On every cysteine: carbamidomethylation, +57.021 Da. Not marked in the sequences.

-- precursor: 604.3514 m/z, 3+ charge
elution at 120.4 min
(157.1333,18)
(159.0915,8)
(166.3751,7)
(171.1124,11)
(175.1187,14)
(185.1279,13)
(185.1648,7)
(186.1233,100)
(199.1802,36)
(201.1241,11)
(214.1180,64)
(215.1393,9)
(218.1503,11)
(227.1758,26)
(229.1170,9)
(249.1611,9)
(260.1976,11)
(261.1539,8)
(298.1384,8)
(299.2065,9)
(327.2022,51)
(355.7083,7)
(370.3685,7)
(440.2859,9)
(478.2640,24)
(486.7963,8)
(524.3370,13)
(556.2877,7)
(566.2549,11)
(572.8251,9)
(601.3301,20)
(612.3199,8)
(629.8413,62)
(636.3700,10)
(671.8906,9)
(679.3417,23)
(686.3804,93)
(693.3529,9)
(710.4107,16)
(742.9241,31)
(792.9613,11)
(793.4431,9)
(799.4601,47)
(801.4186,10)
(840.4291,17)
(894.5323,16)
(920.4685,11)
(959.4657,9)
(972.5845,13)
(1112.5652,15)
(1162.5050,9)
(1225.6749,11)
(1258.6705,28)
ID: NVLIIGGGDGGTLREVLK 90%
Chemical formula: C79H139N23O25 | Monoisotopic mass: 1810.0312 Da | Matched intensity: 64% | Bond coverage: 8 of 17 | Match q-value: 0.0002 | Source protein: Polyamine aminopropyltransferase 1 (speE1, O66473) | Location: 80-97 | Protein's organism: Aquifex aeolicus | Precursor neutral mass: 1810.032 Da
Peak labels: a2 at 186.1233, y14^2 at 686.3804, b2 at 214.1180, y13^2 at 629.8413, b3 at 327.2022, y16^2 at 799.4601, LI-CO internal at 199.1802, y15^2 at 742.9241, y13 at 1258.6705, LI internal at 227.1758, y12^2 at 601.3301, y9 at 972.5845, EV-CO internal at 201.1241, y2 at 260.1976, IG internal at 171.1124, EV internal at 229.1170, TL internal at 215.1393, y11^2 at 572.8251, b4 at 440.2859, a3 at 299.2065, y9^2 at 486.7963

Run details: Species: Aquifex aeolicus. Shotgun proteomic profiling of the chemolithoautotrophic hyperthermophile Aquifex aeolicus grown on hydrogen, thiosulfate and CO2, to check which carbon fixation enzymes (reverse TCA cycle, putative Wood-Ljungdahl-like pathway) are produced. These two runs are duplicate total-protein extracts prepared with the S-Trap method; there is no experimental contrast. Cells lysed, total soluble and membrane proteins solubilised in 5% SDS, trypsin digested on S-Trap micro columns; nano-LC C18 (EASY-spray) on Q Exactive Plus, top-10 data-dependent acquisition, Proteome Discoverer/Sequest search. Sample details: strain: VF5; material: cells; medium: SME mineral medium with H2/CO2 and thiosulfate; time: late exponential phase; extract: soluble fraction. Cleavage enzyme: trypsin. Fragmentation: HCD.